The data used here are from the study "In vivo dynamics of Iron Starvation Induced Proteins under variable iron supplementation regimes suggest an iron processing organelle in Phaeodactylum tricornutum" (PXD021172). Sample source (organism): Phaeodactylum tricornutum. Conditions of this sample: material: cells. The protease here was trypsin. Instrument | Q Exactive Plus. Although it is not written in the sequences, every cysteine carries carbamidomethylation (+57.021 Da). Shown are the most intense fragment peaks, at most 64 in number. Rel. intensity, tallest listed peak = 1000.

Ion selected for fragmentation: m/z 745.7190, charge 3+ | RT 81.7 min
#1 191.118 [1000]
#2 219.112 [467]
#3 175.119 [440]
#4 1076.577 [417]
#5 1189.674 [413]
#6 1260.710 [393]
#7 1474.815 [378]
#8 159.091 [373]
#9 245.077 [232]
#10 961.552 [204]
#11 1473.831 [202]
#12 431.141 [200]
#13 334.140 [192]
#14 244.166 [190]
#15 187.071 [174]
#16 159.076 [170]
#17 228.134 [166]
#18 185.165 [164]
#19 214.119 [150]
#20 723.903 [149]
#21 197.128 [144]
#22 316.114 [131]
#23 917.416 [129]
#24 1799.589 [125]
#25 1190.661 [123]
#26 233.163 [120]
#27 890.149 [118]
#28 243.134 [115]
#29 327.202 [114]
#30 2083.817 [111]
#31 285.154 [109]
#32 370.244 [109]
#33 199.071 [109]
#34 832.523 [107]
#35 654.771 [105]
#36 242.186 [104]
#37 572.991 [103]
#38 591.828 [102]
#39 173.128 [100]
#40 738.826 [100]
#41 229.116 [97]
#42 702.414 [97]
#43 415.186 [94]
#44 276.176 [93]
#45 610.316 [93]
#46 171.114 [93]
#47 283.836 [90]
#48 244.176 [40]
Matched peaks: y7 832.523; y8 +E 961.552; y9 +D 1076.577; y10 +I 1189.674; y11 +A 1260.710; y13 +NV 1473.831; b2 +FA 219.112; b3 +D 334.140; y6-17 702.414; a2 191.118; int(NVA) 285.154; int(ADE) 316.114; int(INV) 327.202; int(DADE) 431.141
Call: FADADEINVAIDEIETTLKK
Reliability: 90%
Other contenders: n/a
Modifications: none
Chemical formula: C98H159N23O36
Theoretical neutral mass: 2234.1318 Da
Precursor mass error: +1.5 ppm
Bond coverage: 8 of 19
Measured neutral mass: 2234.135 Da
Stretches of unproven order: F1-A2, A4-I7, N8-V9, I14-K20